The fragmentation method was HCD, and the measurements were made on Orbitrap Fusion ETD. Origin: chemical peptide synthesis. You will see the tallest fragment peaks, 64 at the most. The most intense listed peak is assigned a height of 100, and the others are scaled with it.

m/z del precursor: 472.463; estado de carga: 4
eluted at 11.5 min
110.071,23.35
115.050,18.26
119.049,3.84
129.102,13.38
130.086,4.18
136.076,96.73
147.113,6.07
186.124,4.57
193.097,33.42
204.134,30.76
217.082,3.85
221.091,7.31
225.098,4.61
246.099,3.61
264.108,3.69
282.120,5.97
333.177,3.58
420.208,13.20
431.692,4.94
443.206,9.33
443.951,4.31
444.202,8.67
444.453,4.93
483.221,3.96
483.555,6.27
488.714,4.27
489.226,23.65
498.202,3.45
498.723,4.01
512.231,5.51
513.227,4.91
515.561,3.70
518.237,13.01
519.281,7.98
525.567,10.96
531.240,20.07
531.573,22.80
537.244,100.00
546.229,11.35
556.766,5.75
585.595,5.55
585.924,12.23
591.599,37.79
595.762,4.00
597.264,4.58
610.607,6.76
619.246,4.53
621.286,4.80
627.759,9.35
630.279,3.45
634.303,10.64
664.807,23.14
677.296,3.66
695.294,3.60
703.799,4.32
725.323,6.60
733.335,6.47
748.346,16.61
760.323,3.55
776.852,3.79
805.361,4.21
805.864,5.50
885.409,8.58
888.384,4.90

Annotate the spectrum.
537.244: y15^3; 136.076: immonium Y; 591.599: y16^3; 193.097: internal GY-28; 204.134: y2; 489.226: y13^3; 110.071: immonium H; 664.807: y12^2; 115.050: b2; 748.346: y7; 129.102: y1-18; 420.208: y4; 518.237: y14^3; 634.303: y6; 443.206: y8^2; 444.202: internal SEVQ; 885.409: y8; 519.281: y5; 221.091: internal GY; 610.607: y17^3; 733.335: y13^2; 147.113: y1; 282.120: internal GSH; 556.766: y10^2; 805.864: y15^2+i; 621.286: y11^2; 225.098: internal SH; 186.124: y2-18; 443.951: y16^4; 805.361: y15^2; 130.086: y1-17; 498.723: y9-17^2; 217.082: internal SE; 776.852: y14^2; 264.108: internal GSH-18; 333.177: y3

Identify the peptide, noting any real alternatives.
#1 GGYGSHSEVQHNDVSEGK (high, 99%)